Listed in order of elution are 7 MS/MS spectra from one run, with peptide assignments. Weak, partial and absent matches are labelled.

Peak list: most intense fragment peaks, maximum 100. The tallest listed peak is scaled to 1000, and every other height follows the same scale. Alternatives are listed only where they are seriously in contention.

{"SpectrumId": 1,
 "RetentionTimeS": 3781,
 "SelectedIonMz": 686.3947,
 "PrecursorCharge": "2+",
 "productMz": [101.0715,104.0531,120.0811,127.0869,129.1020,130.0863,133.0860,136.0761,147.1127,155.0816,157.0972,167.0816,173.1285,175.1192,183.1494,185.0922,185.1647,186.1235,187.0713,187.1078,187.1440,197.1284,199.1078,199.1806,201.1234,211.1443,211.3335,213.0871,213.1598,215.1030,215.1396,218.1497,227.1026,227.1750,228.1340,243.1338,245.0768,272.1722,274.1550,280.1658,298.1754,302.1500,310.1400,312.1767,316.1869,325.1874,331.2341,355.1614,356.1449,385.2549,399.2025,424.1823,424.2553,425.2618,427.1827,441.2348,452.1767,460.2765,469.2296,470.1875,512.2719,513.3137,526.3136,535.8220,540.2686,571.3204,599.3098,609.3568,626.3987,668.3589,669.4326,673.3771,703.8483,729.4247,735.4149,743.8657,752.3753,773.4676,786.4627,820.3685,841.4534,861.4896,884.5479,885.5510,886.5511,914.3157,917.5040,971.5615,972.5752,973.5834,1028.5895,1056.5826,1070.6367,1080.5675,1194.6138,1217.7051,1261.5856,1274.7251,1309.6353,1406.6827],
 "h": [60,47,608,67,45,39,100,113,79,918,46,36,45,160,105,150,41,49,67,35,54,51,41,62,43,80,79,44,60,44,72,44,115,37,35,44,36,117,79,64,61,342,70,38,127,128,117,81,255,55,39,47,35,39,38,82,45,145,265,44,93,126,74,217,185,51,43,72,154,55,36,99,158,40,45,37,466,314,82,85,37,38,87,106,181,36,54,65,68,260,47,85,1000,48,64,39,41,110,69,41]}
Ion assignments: y9 at 1070.6367, b2 at 155.0816, immonium F at 120.0811, b3 at 302.1500, y6 at 773.4676, y8 at 973.5834, y9^2+ at 535.8220, y7 at 886.5511, y1 at 175.1192, y5 at 626.3987, int PS at 185.0922, y4 at 513.3137, y2 at 272.1722, y11 at 1274.7251, int LP-28 at 183.1494, int LP at 211.1443, a3 at 274.1550, y10^2+ at 609.3568, a2 at 127.0869, int PSL-18 at 280.1658, int PSL at 298.1754, immonium Q at 101.0715, y3 at 385.2549, int PS-28 at 157.0972, int SL-28 at 173.1285, int SL at 201.1234, y10 at 1217.7051, b4 at 399.2025, b8-18 at 841.4534, int PS-18 at 167.0816
Rank 1: PGFPSLFIQLPR
Match probability: 99%
Taxon: Synechocystis sp.; Stretches of unproven order: none

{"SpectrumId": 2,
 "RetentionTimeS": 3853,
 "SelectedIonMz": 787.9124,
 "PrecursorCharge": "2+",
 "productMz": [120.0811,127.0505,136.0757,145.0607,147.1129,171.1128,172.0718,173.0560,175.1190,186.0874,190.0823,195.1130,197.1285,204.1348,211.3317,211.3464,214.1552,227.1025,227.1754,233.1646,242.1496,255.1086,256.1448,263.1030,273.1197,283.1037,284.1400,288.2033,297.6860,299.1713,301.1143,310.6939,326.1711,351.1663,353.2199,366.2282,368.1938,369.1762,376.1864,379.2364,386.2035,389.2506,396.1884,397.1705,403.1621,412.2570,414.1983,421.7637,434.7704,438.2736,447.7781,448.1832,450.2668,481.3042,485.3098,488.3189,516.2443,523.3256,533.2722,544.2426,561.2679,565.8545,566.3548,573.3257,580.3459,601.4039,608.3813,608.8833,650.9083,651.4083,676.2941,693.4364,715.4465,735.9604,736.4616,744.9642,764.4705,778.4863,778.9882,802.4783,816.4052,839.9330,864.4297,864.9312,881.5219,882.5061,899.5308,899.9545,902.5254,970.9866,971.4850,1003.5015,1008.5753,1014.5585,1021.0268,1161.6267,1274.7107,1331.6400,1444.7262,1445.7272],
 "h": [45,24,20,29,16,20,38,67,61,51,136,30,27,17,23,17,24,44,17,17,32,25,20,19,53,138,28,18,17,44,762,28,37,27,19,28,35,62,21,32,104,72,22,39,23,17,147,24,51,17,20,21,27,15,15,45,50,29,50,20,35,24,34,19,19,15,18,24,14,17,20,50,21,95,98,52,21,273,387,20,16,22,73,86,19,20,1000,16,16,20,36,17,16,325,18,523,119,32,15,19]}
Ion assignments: y8 at 899.5308, b3 at 301.1143, y10 at 1161.6267, y9 at 1014.5585, b4 at 414.1983, b3-18 at 283.1037, y11 at 1274.7107, a4 at 386.2035, y3 at 389.2506, b2 at 173.0560, y1 at 175.1190, a3 at 273.1197, int GQ at 186.0874, a5 at 533.2722, y4 at 488.3189, immonium F at 120.0811, int GQI at 299.1713, b4-17 at 397.1705, b5 at 561.2679, int QI at 242.1496, a2 at 145.0607, y8^2+ at 450.2668, int QI-28 at 214.1552, b4-18 at 396.1884, y6 at 715.4465, int IFD at 376.1864, y8-17 at 882.5061, y7 at 802.4783, b6 at 676.2941, b5-17 at 544.2426, int FD at 263.1030, y8-18 at 881.5219, y2 at 288.2033, y5 at 601.4039
Rank 1: N[Deamidated]GQIFDPSNLVTLR
Match probability: 95%
Taxon: Synechocystis sp.; Stretches of unproven order: N1-G2

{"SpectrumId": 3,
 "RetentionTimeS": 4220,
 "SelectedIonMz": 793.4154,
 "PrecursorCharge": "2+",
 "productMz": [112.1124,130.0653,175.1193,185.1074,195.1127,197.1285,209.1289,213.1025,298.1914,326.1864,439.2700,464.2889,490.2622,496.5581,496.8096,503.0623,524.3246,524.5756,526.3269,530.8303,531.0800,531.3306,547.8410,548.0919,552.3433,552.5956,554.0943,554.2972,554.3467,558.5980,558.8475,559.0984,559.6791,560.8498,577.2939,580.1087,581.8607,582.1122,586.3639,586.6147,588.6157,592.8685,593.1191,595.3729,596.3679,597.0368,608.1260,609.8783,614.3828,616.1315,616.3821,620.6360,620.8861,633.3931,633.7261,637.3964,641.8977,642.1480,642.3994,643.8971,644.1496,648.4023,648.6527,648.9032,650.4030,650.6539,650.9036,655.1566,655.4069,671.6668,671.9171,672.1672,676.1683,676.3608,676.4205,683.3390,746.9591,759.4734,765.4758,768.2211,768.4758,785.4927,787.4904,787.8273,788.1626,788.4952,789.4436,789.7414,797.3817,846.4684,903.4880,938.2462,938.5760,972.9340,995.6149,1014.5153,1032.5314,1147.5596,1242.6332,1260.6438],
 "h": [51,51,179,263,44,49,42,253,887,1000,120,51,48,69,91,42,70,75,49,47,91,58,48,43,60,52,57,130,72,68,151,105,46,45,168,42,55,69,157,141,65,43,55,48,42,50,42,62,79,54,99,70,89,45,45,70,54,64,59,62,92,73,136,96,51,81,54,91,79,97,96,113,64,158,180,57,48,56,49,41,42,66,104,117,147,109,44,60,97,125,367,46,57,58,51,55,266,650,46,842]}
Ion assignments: b2 at 326.1864, a2 at 298.1914, y12 at 1260.6438, y11 at 1147.5596, y9 at 903.4880, y10 at 1032.5314, y1 at 175.1193, y5 at 577.2939, y6 at 676.3608, b4 at 554.2972, y8 at 846.4684, b3 at 439.2700, b7 at 797.3817, b5 at 683.3390, y10-18 at 1014.5153, a1 at 112.1124, y4 at 490.2622, y12-18 at 1242.6332, y7 at 789.4436
Rank 1: [Delta:H(2)C(2)]-IWLDEGGIVSTVDR
Match probability: 80%

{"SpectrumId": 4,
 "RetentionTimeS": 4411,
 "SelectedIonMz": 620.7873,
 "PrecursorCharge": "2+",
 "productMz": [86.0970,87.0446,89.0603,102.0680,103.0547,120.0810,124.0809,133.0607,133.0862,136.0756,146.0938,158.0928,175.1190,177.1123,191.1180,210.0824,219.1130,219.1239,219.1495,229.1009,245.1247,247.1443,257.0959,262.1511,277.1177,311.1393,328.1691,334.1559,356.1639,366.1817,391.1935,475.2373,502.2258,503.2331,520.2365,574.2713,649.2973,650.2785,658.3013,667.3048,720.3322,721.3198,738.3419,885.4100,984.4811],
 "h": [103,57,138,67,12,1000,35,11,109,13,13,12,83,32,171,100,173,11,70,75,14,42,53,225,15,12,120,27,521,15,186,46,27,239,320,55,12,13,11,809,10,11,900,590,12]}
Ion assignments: immonium F at 120.0810, y6 at 738.3419, y5 at 667.3048, y7 at 885.4100, b3 at 356.1639, y4 at 520.2365, b4 at 503.2331, y2 at 262.1511, y3 at 391.1935, int FA at 219.1130, int FA-28 at 191.1180, a3 at 328.1691, immonium L/I at 86.0970, y1 at 175.1190, a2 at 229.1009, int VF-28 at 219.1495, b5 at 574.2713, b2 at 257.0959, a4 at 475.2373, int VF at 247.1443, y5^2+ at 334.1559, y4-18 at 502.2258, int FE at 277.1177, int FAF at 366.1817, y2-17 at 245.1247, y5-17 at 650.2785, y1-17 at 158.0928, y8 at 984.4811, y5-18 at 649.2973, y6-17 at 721.3198, y6-18 at 720.3322
Rank 1: C[Pyro-carbamidomethyl]LVFAFEESR
Match probability: 75%

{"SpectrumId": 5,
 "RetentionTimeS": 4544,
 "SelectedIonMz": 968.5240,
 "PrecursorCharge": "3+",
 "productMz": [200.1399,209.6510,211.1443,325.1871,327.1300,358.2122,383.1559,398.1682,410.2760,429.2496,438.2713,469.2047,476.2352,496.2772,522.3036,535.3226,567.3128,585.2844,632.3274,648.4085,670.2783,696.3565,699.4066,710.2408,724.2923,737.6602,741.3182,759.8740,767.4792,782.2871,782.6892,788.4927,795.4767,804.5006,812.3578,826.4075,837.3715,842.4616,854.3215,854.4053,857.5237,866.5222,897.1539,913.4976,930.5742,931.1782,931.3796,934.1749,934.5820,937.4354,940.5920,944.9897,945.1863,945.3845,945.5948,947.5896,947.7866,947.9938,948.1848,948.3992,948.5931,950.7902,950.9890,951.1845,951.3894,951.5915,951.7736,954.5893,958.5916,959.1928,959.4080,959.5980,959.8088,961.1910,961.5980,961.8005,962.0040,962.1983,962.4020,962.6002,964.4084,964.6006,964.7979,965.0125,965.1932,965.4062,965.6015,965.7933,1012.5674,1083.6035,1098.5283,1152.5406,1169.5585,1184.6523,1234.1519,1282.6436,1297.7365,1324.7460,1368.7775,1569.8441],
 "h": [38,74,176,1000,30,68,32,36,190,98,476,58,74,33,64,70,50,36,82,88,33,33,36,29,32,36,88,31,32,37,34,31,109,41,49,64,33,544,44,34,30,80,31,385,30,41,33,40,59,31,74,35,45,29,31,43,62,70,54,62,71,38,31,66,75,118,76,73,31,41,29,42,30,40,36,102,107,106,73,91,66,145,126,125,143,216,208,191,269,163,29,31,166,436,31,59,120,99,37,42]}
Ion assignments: b3 at 325.1871, y8 at 842.4616, b4 at 438.2713, y12 at 1184.6523, y9 at 913.4976, y10 at 1012.5674, a4 at 410.2760, b2 at 211.1443, y11 at 1083.6035, y13 at 1297.7365, b7 at 795.4767, int PLFA at 429.2496, b6 at 648.4085, y6 at 632.3274, y4 at 476.2352, b5 at 535.3226, int PLF at 358.2122, int PDNAA at 469.2047, int PLGVEA at 567.3128, y16 at 1569.8441, y14 at 1368.7775, int APDN at 398.1682, int PLGVE at 496.2772, a7 at 767.4792, int PDN at 327.1300
Rank 1: [Delta:H(2)C(2)]-ALNLPLFAPDNAASNAITAVAPLGVEAEK
Match probability: 90%
Taxon: Synechocystis sp.; Stretches of unproven order: A1-L2, A8-A13, S14-N15, P22-L23, G24-V25, E26-K29

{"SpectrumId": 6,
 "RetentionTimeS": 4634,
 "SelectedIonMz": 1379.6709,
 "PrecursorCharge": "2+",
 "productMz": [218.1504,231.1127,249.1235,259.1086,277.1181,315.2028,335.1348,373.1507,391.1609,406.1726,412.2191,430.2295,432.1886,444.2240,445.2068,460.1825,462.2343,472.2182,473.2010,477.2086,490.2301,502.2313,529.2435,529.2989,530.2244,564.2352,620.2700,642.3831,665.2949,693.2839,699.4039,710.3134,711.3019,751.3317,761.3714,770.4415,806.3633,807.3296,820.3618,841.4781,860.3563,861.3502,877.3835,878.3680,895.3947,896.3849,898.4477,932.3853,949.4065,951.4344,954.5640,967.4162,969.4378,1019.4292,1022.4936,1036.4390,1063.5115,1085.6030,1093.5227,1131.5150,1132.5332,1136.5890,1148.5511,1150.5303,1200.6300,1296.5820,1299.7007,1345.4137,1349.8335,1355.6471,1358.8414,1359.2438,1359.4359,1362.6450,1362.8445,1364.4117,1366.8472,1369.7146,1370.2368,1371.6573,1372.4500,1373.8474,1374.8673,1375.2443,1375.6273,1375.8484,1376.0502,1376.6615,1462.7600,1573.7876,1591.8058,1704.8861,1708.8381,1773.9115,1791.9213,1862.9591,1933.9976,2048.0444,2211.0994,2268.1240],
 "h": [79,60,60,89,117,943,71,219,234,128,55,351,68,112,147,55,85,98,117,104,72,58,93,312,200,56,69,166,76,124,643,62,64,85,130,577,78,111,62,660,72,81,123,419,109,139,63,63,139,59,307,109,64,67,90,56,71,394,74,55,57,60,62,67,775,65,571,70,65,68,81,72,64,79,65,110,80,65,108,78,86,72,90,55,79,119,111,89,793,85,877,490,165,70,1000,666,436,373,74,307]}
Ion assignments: y17 at 1791.9213, y3 at 315.2028, y15 at 1591.8058, y14 at 1462.7600, y12 at 1200.6300, y18 at 1862.9591, y9 at 841.4781, y7 at 699.4039, y8 at 770.4415, y13 at 1299.7007, y16 at 1704.8861, y19 at 1933.9976, b8-17 at 878.3680, y11 at 1085.6030, y20 at 2048.0444, y4 at 430.2295, y5 at 529.2989, y10 at 954.5640, y22 at 2268.1240, b3 at 391.1609, b3-18 at 373.1507, b5-17 at 530.2244, y6 at 642.3831, b9-17 at 949.4065, int GYNA at 406.1726, b6-17 at 693.2839, b8-18 at 877.3835, b2 at 277.1181, b4-17 at 473.2010, b7-17 at 807.3296, b8 at 895.3947, b4-18 at 472.2182, b5-18 at 529.2435, b2-18 at 259.1086, y15-18 at 1573.7876, a4 at 462.2343, y2 at 218.1504, y21 at 2211.0994, b4 at 490.2301, int GYN at 335.1348, y17-18 at 1773.9115, b6 at 710.3134, a2 at 249.1235, b10-17 at 1036.4390, y4-18 at 412.2191
Rank 1: EFNVGYNAASLEYVDMLAAGIVDPAK as its M+1 isotope
Match probability: 60%
Close rivals: EFNVGYN[Deamidated]AASLEYVDMLAAGIVDPAK (prob. 10%)

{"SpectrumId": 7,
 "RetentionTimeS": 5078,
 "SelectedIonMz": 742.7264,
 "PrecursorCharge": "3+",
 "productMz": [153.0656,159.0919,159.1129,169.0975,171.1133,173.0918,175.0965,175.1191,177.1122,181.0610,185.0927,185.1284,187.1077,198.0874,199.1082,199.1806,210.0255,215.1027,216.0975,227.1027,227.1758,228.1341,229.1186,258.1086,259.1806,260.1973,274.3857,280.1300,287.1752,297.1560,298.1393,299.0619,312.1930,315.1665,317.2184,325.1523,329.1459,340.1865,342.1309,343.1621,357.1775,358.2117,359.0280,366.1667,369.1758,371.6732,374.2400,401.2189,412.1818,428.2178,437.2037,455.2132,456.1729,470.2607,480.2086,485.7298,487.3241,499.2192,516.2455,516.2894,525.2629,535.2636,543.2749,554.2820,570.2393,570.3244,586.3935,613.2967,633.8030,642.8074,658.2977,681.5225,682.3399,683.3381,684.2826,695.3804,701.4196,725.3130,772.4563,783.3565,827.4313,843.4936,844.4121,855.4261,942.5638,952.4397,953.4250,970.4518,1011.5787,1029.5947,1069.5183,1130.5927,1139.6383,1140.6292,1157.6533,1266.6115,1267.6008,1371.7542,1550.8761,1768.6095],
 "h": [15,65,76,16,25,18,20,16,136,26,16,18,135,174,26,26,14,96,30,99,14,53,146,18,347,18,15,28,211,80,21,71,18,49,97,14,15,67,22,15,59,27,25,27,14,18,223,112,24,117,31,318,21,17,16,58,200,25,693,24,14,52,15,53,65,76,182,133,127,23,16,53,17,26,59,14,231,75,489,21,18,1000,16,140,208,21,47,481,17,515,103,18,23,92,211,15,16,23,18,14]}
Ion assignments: y9 at 843.4936, b4 at 516.2455, y11 at 1029.5947, y8 at 772.4563, b8 at 970.4518, a2 at 259.1806, int DPEI at 455.2132, y7 at 701.4196, y4 at 374.2400, b2 at 287.1752, y12 at 1157.6533, y10 at 942.5638, y5 at 487.3241, y6 at 586.3935, int QS-18 at 198.0874, int ID at 229.1186, b7 at 855.4261, int SV at 187.1077, b5 at 613.2967, b3 at 401.2189, b9 at 1069.5183, int PE at 227.1027, y3 at 317.2184, int DV at 215.1027, y12-17 at 1140.6292, int VQS-18 at 297.1560, y12-18^2+ at 570.3244, y3^2+ at 159.1129, b6-17 at 725.3130, int PEI at 340.1865, int VAAD at 357.1775, int PEIDV at 554.2820, int VQ at 228.1341, int VQS at 315.1665, b8-17 at 953.4250, int QS at 216.0975, int PE-28 at 199.1082, b4-17 at 499.2192, int VA at 171.1133, y14 at 1371.7542, y12-18 at 1139.6383, int DPE at 342.1309, int NDPE at 456.1729, b8-18 at 952.4397, int AAD at 258.1086, a7 at 827.4313, y2 at 260.1973, y11-18 at 1011.5787, int PEIDVQ at 682.3399, int SV-18 at 169.0975, b11-18 at 1266.6115, int DVQ at 343.1621
Rank 1: [Delta:H(2)C(2)]-LFNDPEIDVQSVAADVIGGLK
Match probability: 75%

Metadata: Sampled organism(s): Synechocystis sp. PCC 6803 substr. GT-I. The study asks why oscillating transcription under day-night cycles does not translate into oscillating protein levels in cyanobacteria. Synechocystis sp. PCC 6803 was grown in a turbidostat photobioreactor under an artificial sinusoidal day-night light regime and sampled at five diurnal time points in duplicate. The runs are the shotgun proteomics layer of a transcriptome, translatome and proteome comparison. Bead-beating lysis in 8 M urea/TEAB, DTT/CAA reduction-alkylation, Lys-C then trypsin digestion, C18 Sep-Pak cleanup; nanoLC on 50 cm C18 column, 90 min gradient, Q Exactive HF data-dependent Top 8 acquisition. The sample was digested using trypsin. Instrument: Q Exactive HF, HCD.